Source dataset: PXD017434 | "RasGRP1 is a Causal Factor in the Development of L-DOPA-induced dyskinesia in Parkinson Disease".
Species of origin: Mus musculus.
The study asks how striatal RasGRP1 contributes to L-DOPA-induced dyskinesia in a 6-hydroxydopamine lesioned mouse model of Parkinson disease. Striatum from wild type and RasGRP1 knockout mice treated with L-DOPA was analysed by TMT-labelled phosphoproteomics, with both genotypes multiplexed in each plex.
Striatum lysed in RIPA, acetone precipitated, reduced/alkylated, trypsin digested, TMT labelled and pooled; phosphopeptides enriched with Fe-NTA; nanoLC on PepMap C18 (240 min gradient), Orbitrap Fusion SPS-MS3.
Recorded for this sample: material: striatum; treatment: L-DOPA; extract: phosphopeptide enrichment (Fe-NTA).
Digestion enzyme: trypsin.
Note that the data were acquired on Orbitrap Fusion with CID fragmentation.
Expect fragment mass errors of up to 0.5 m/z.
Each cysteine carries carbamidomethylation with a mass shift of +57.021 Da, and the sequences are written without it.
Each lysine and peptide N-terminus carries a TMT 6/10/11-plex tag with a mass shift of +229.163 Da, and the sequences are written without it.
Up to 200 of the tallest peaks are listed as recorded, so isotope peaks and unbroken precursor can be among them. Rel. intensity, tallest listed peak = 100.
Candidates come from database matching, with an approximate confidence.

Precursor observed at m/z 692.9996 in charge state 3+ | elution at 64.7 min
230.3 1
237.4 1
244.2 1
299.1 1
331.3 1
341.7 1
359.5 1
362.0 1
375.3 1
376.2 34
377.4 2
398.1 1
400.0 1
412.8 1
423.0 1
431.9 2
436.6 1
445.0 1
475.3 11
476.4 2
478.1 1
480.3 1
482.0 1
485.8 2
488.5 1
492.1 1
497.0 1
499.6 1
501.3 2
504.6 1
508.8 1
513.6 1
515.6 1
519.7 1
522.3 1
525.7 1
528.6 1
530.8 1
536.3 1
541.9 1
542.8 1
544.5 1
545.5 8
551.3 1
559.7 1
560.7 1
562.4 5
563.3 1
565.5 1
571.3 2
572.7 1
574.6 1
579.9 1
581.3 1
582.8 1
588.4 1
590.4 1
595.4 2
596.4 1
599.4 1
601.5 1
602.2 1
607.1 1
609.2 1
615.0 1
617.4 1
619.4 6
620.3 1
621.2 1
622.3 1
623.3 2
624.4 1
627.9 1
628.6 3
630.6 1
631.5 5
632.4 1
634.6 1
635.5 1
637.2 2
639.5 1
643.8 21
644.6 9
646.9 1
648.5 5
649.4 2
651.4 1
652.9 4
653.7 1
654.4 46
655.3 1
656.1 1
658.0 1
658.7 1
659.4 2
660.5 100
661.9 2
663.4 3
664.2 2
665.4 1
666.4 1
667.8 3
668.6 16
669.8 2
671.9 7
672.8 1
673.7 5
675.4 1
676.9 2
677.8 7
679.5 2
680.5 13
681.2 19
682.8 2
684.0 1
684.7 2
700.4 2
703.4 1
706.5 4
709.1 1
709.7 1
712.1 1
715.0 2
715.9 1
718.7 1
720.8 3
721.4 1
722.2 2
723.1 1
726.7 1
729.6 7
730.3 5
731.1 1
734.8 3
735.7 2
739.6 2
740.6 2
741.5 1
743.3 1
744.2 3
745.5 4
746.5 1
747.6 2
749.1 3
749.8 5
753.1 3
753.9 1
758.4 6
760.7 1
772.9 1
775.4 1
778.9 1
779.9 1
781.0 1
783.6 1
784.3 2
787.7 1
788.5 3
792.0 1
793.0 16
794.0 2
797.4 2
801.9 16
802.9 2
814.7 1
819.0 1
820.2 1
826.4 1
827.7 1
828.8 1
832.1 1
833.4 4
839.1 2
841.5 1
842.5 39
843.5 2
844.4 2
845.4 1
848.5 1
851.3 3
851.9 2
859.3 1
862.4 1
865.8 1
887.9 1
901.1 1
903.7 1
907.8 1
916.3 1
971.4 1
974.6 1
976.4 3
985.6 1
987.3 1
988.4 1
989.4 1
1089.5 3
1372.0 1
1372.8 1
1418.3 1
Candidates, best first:
1) TGNESGSNLS[Phospho]DSGSVK (very likely)
Modified residues: phosphorylation on S10; Error: -0.4 ppm; Backbone bonds with an ion: 9 of 15; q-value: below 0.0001; Neutral mass: 2075.977 Da
Explained peaks: 376.2 is y_1, 377.4 is y_1+i, 475.3 is y_2, 476.4 is y_2+i, 562.4 is y_3, 563.3 is y_3+i, 619.4 is y_4, 620.3 is y_4+i, 643.8 is y_10-NH3^2, 660.5 is precursor-H3PO4^3, 680.5 is y_11^2, 681.2 is b_12-H3PO4^2, 706.5 is y_5, 720.8 is b_12-H2O^2, 739.6 is y_13-H3PO4^2, 753.1 is b_14-H3PO4^2, 788.5 is y_13^2, 793.0 is b_14-H2O^2, 801.9 is b_14^2, 842.5 is b_15-H2O^2, 976.4 is b_8, 1089.5 is b_9